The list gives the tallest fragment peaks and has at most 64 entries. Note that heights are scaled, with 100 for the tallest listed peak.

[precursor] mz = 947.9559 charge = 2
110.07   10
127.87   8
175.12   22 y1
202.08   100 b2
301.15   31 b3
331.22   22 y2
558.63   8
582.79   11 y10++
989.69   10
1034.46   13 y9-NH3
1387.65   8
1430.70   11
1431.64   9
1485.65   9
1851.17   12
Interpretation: SNVFGPELGEFSNADRR
Estimated probability: 90%
Matched intensity: 70%
Protein match: Proteasome subunit beta (psmB, D4GYZ1)
Location: 21-37

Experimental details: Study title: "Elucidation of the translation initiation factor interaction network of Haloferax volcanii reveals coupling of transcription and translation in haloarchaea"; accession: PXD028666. Sample from Haloferax volcanii. Recorded for this sample: material: cytoplasmic extract, nickel affinity eluate; extract: His6-tag co-affinity isolation, tryptic digest. The peptides come from proteins digested with trypsin. Instrument used: LTQ Orbitrap Velos. Fragmentation used: HCD.